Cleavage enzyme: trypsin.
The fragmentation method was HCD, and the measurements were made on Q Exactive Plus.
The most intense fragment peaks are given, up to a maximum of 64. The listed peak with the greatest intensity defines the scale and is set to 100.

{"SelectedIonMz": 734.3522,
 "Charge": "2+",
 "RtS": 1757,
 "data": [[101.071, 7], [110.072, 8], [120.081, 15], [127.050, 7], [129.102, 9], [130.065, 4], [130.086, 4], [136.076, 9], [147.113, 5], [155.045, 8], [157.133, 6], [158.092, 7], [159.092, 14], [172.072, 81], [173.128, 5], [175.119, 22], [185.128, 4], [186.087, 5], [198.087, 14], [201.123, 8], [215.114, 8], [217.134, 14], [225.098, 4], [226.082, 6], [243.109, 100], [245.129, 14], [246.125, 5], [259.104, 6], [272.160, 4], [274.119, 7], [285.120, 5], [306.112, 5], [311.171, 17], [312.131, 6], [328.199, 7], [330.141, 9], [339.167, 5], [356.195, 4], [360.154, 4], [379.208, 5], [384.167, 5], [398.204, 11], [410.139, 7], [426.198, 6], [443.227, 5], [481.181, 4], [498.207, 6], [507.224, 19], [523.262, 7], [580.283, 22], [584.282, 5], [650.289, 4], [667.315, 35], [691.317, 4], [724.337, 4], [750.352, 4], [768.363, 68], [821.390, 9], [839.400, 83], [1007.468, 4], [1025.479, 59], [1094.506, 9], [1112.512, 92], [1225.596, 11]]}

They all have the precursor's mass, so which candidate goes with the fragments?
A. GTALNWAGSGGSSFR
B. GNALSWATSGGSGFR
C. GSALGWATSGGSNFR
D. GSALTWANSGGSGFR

Choose B, GNALSWATSGGSGFR.

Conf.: 0.99
Annotated peaks: 243.109: b3, 1112.512: y11, 839.400: y9, 172.072: b2, 768.363: y8, 1025.479: y10, 667.315: y7, 580.283: y6, 175.119: y1, 120.081: immonium F, 159.092: immonium W, 1225.596: y12, 821.390: y9-H2O, 1094.506: y11-H2O, 215.114: a3, 155.045: b2-NH3, 201.123: internal LS, 274.119: internal SW, 523.262: y5, 158.092: y1-NH3, 328.199: a4, 259.104: internal GGSG, 226.082: b3-NH3, 426.198: b5-NH3, 157.133: internal AL-CO, 173.128: internal LS-CO, 379.208: y3, 246.125: internal SW-CO, 186.087: internal NA, 339.167: b4-NH3, 443.227: b5, 1007.468: y10-H2O, 272.160: internal ALS, 225.098: b3-H2O, 750.352: y8-H2O, 185.128: internal AL, 356.195: b4, 650.289: y7-NH3